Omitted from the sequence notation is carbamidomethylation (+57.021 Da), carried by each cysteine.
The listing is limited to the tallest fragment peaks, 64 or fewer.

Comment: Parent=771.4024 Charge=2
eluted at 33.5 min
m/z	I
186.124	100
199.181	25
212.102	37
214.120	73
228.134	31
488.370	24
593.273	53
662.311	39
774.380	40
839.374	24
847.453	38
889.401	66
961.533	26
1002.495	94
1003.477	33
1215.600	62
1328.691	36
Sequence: NVLNVLDINNEER (prob. 0.90)
Modified residues: none
Matched intensity: 63%
Bonds covered: 5 of 12
Neutral mass: 1540.790 Da
Order taken from the database: N1-V2, N4-V5, I8-R13
Annotation:
a2: 186.124
b2: 214.120
internal-LN: 228.134
y6: 774.380
y7: 889.401
y8: 1002.495
y10: 1215.600
y11: 1328.691

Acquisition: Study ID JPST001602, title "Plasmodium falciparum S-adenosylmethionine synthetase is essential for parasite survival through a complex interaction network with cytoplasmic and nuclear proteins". Experimental condition: organism: Plasmodium falciparum; strain: NF54; extract: streptavidin pull-down of biotinylated proteins; method: nanoLC-MS/MS Orbitrap Exploris 480 DDA positive mode. The sample was digested using trypsin. Fragmentation was done with HCD.